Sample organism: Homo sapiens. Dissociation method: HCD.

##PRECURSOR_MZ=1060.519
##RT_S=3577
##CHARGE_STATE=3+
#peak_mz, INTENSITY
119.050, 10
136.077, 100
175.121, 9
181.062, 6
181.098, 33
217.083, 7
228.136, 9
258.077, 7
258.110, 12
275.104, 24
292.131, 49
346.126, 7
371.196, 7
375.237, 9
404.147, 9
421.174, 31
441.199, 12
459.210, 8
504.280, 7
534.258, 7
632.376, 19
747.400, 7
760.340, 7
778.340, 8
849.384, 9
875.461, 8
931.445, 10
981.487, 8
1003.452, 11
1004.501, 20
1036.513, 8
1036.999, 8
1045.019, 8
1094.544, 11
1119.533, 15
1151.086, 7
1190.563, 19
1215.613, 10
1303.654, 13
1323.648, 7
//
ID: YQELSEELVQVVENSELADEQDKETVR
Chance of being right: 99%
Alternative assignments: none
Theoretical neutral mass: 3178.5154 Da
Source protein: Proton-activated chloride channel (PACC1, Q9H813)
Residues: 10-36
Taxon: Homo sapiens
Neutral mass: 3178.535 Da
Annotated peaks:
mz,ion
175.121,y1
375.237,y3
504.280,y4
632.376,y5
747.400,y6
875.461,y7
1004.501,y8
1119.533,y9
1190.563,y10
1303.654,y11
931.445,y16²⁺
1045.019,y18²⁺
1094.544,y19²⁺
1151.086,y20²⁺
1215.613,y21²⁺
1323.648,y23²⁺
292.131,b2
421.174,b3
534.258,b4
275.104,b2-NH3
404.147,b3-NH3
217.083,internal SE
228.136,internal VQ
258.110,internal QE
346.126,internal SEE
371.196,internal QEL
459.210,internal ELSE
136.077,Imm-Y